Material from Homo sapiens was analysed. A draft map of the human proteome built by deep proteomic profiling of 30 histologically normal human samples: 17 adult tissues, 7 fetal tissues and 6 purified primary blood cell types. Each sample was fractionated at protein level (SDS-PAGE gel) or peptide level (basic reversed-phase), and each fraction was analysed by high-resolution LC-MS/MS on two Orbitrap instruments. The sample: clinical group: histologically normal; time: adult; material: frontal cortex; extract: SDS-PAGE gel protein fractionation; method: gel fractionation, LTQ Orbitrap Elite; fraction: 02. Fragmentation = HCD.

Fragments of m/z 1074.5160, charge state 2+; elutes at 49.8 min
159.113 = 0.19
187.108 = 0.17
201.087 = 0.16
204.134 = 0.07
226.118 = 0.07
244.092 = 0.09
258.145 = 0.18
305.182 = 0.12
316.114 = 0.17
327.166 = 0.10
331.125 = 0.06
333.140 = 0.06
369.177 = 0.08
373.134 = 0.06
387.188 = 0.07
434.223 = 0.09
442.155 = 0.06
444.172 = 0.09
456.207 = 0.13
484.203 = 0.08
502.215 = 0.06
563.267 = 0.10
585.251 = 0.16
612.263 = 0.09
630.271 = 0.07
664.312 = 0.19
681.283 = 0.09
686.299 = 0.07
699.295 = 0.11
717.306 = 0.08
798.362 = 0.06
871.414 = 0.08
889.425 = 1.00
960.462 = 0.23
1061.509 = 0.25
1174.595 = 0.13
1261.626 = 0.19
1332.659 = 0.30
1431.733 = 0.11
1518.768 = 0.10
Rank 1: SVAEDQSVASLTAPQTEETGK, 0.99
PTMs: none
Calculated mass: 2147.0230 Da
Source protein: Microtubule-associated protein 1A (MAP1A, P78559)
Protein positions: 844-864
Species: Homo sapiens
Observed mass: 2147.017 Da
Residues the ladder does not order: S1-V2, P14-Q15, G20-K21
Peak labels: 204.134 is y2; 305.182 is y3; 434.223 is y4; 563.267 is y5; 664.312 is y6; 889.425 is y8; 960.462 is y9; 1061.509 is y10; 1174.595 is y11; 1261.626 is y12; 1332.659 is y13; 1431.733 is y14; 1518.768 is y15; 187.108 is b2; 258.145 is b3; 387.188 is b4; 502.215 is b5; 630.271 is b6; 717.306 is b7; 871.414 is y8-H2O; 369.177 is b4-H2O; 484.203 is b5-H2O; 612.263 is b6-H2O; 699.295 is b7-H2O; 798.362 is b8-H2O; 159.113 is a2; 201.087 is internal AE; 226.118 is internal PQ; 244.092 is internal DQ; 316.114 is internal AED; 327.166 is internal PQT; 331.125 is internal DQS; 373.134 is internal EDQ; 444.172 is internal AEDQ; 456.207 is internal PQTE; 585.251 is internal PQTEE; 686.299 is internal PQTEET